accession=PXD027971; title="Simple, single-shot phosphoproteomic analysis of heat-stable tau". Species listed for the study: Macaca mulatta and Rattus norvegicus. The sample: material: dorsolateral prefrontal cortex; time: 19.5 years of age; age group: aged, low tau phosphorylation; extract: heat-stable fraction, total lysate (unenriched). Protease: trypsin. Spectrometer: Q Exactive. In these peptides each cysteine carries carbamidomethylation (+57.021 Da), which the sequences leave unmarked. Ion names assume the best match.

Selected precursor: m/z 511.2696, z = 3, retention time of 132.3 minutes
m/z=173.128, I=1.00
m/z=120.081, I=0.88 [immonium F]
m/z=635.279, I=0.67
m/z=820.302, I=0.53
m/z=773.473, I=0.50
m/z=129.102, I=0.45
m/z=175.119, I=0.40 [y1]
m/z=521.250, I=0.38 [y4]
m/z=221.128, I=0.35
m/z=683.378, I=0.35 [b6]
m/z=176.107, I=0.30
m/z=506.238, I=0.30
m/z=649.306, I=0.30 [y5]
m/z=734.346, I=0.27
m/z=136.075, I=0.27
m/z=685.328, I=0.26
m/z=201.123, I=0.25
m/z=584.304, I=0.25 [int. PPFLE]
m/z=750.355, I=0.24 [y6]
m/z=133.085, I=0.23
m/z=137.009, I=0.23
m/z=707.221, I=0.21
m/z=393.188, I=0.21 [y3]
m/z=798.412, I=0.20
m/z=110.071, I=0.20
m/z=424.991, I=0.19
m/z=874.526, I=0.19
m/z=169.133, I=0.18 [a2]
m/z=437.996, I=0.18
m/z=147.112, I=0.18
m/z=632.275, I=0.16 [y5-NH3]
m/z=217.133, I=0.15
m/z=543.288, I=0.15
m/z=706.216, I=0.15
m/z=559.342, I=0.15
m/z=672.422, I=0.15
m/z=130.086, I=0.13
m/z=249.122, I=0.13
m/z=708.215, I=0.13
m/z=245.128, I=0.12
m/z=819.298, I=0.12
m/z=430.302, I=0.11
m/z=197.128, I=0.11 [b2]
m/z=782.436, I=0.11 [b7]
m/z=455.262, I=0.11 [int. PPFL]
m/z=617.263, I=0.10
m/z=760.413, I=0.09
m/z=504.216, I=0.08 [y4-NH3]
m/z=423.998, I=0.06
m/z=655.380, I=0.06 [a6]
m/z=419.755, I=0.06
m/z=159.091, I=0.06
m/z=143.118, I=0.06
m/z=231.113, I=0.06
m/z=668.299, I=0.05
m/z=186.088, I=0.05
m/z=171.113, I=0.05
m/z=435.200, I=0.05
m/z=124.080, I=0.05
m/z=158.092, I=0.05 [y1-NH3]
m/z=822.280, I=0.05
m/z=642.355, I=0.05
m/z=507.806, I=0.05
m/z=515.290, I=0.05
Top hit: VPPFLEVTQQSMR
ID confidence: 0.99
Modified residues: none
Bond coverage: 7 of 12
Order not shown by the fragments: V1-P2, P3-E6, S11-M12
Looks chimeric with: FTTLEGLLK, charge 2, m/z 511.30; its peaks: 147.112 -> y1, 249.122 -> b2, 430.302 -> y4, 559.342 -> y5, 672.422 -> y6, 773.473 -> y7, 874.526 -> y8